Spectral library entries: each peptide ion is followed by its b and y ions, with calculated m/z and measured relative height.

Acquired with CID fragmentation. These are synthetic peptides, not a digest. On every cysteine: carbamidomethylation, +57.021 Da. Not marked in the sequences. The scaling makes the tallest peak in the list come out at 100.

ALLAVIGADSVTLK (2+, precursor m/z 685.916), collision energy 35
260.197 2 y2+
298.213 6 b3+
361.245 14 y3+
369.250 13 b4+
460.313 8 y4+
468.318 40 b5+
537.314 2 y11++
547.345 9 y5+
581.402 49 b6+
593.856 6 y12++
638.424 19 b7+
662.372 19 y6+
709.461 12 b8+
733.409 28 y7+
790.430 100 y8+
824.488 6 b9+
903.515 57 y9+
911.520 7 b10+
1002.583 15 y10+
1010.588 6 b11+
1073.620 8 y11+
1111.636 4 b12+
1186.704 2 y12+
1224.720 3 b13+

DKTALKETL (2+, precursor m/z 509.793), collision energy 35
208.611 15 b4++
233.150 15 y2+
244.129 35 b2+
345.177 16 b3+
362.192 5 y3+
393.721 2 b7++
416.214 10 b4+
444.245 35 b8++
452.279 71 y8++
490.287 27 y4+
529.298 19 b5+
603.371 21 y5+
657.393 15 b6+
674.408 45 y6+
775.456 100 y7+
786.436 11 b7+
887.483 8 b8+

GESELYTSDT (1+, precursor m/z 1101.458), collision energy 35
322.124 2 y3+
423.172 2 y4+
516.230 9 b5+
586.235 21 y5+
679.293 51 b6+
699.320 14 y6+
780.341 55 b7+
828.362 4 y7+
867.373 57 b8+
915.394 10 y8+
982.400 100 b9+

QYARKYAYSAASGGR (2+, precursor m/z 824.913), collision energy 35
289.162 2 y3+
292.129 7 b2+
363.166 7 b3+
376.194 6 y4+
441.235 1 b7++
447.231 5 y5+
501.736 8 y10++
518.268 9 y6+
519.267 28 b4+
565.783 7 y11++
601.801 2 b10++
605.300 23 y7+
637.320 3 b11++
643.834 10 y12++
647.362 17 b5+
679.352 13 y13++
680.836 7 b12++
709.347 9 b13++
737.857 10 b14++
760.884 7 y14++
768.363 35 y8+
810.426 18 b6+
839.401 57 y9+
881.463 14 b7+
1002.464 96 y10+
1044.526 18 b8+
1130.559 100 y11+
1131.558 51 b9+
1202.595 11 b10+
1273.632 14 b11+
1360.664 5 b12+
1417.686 3 b13+
1474.707 20 b14+

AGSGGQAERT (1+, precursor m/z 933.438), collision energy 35
276.167 11 y2+
330.141 3 b5+
405.209 4 y3+
458.199 4 b6+
476.246 7 y4+
529.237 7 b7+
604.305 2 y5+
658.279 11 b8+
661.326 4 y6+
718.348 10 y7+
805.380 13 y8+
814.380 100 b9+
862.401 3 y9+

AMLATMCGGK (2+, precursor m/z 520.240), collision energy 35
203.085 34 b2+
204.134 2 y2+
261.156 6 y3+
316.169 31 b3+
387.206 28 b4+
419.202 52 y8++
421.186 16 y4+
484.722 5 y9++
488.254 14 b5+
552.227 28 y5+
619.294 7 b6+
653.275 77 y6+
724.312 85 y7+
779.325 5 b7+
836.346 2 b8+
837.396 100 y8+
893.368 3 b9+

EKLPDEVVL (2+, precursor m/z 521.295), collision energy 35
231.170 30 y2+
258.145 3 b2+
330.239 5 y3+
371.229 12 b3+
406.213 8 b7++
455.748 100 b8++
456.774 3 y8++
459.281 3 y4+
468.282 1 b4+
574.308 2 y5+
583.309 2 b5+
671.361 26 y6+
712.351 5 b6+
784.445 21 y7+
811.420 35 b7+
910.488 39 b8+

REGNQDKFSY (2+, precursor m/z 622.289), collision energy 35
269.113 8 y2+
286.151 5 b2+
343.172 2 b3+
394.185 77 y6++
414.702 3 b7++
416.182 11 y3+
451.206 11 y7++
457.215 11 b4+
479.717 74 y8++
488.236 85 b8++
531.752 100 b9++
544.277 20 y4+
585.274 24 b5+
659.304 3 y5+
700.301 31 b6+
787.362 5 y6+
828.396 49 b7+
958.427 6 y8+
975.464 6 b8+

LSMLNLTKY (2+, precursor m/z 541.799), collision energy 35
182.081 47 y1+
201.123 15 b2+
310.176 32 y2+
332.164 12 b3+
376.221 1 y6++
411.224 27 y3+
441.741 28 y7++
445.248 15 b4+
451.262 30 b8++
485.257 4 y8++
524.308 38 y4+
559.291 15 b5+
638.351 45 y5+
672.375 18 b6+
751.435 33 y6+
773.423 37 b7+
882.475 50 y7+
901.518 100 b8+
969.507 16 y8+

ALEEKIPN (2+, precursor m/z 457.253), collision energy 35
185.128 38 b2+
230.114 62 y2+
300.671 2 y5++
314.171 10 b3+
343.198 5 y3+
365.193 34 y6++
391.226 9 b7++
421.735 12 y7++
443.214 7 b4+
471.293 11 y4+
571.309 8 b5+
600.335 36 y5+
684.393 63 b6+
729.378 100 y6+
781.445 1 b7+